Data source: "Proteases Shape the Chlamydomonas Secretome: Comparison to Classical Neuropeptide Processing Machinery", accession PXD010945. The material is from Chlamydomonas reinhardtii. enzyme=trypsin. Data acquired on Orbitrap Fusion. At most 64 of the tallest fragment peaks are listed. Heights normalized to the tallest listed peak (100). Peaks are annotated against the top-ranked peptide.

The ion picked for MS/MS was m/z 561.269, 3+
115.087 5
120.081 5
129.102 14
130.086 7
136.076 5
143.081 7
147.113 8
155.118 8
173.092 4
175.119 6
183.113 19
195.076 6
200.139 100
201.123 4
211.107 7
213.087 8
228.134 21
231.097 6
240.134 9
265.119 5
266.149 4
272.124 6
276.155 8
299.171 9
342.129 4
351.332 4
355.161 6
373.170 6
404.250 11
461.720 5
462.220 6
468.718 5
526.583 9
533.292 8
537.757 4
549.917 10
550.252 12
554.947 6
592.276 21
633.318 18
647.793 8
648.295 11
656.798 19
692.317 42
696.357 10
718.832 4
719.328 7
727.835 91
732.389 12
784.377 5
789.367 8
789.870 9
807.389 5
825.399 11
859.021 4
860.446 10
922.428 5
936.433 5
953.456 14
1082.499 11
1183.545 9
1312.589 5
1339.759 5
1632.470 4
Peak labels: 115.09 internal AA-CO; 129.10 y1-H2O; 130.09 y1-NH3; 136.08 imm Y; 143.08 internal AA; 147.11 y1; 200.14 a2; 211.11 b2-NH3; 213.09 internal ET-H2O; 228.13 b2; 231.10 internal ET; 272.12 internal AAE; 276.16 y2; 299.17 b3; 373.17 internal AAET; 404.25 y3; 468.72 y7-NH3²⁺; 533.29 y4; 550.25 internal EYEK; 592.28 y9²⁺; 647.79 y10-H2O²⁺; 648.30 y10-H2O²⁺ isotope; 656.80 y10²⁺; 692.32 y11²⁺; 696.36 y5; 718.83 y12-H2O²⁺; 719.33 y12-NH3²⁺; 727.84 y12²⁺; 784.38 y13²⁺; 807.39 y6-H2O; 825.40 y6; 936.43 y7-NH3; 953.46 y7; 1082.50 y8; 1183.55 y9; 1312.59 y10
Top hit: NLAAETEQEYEKEK [99%]
Mods: none; Calculated mass: 1680.7843 Da; Cleavages seen: 13 of 13; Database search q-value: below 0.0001; Measured neutral mass: 1680.785 Da; Order not fixed by the main ion series: none